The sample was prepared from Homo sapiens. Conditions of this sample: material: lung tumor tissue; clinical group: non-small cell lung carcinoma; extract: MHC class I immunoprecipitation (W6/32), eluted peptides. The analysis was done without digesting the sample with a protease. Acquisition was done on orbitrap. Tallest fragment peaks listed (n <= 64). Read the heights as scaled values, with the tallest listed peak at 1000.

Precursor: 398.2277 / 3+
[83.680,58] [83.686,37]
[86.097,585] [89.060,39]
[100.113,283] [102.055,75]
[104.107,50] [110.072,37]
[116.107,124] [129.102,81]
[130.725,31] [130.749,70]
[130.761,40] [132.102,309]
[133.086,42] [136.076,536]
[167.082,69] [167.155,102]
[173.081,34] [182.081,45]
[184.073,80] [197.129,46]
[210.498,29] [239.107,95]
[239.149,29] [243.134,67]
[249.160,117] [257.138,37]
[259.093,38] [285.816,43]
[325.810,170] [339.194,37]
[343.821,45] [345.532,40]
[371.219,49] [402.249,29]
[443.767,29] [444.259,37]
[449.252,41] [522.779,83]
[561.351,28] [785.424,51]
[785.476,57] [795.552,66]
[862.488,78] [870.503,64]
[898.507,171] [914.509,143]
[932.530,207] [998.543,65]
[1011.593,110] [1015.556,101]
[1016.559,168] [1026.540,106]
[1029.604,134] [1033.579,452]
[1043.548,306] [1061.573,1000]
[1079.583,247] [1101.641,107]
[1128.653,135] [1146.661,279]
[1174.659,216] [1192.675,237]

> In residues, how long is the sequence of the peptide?
Number of residues: 9.

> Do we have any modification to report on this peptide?
Negative.

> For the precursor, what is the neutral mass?
The value is 1191.661 Da, the product of (m/z − 1.00728) and 3.

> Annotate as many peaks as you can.
- 132.102: y(1)
- 1029.604: y(8)
- 561.351: b(4)
- 402.249: b(6)++
- 932.530: b(7)
- 1061.573: b(8)
- 243.134: y(2)-H2O
- 898.507: y(7)-H2O
- 1011.593: y(8)-H2O
- 785.476: b(6)-H2O
- 522.779: b(8)-NH3++
- 249.160: a(2)
- 1033.579: a(8)
- 1192.675: p
- 259.093: internal EE
- 86.097: immonium L/I
- 102.055: immonium E
- 136.076: immonium Y

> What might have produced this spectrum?
1. YLRKKNEEL - secure, 99%

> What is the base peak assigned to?
The peak at m/z 1061.573 comes from b(8), that is, the first 8 residues (YLRKKNEE), charge 1+.

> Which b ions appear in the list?
b4, b6, b7 and b8.

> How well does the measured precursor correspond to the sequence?
The theoretical value, m/z 398.2277, yields a relative error of +0.1 ppm.

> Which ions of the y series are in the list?
y1 and y8.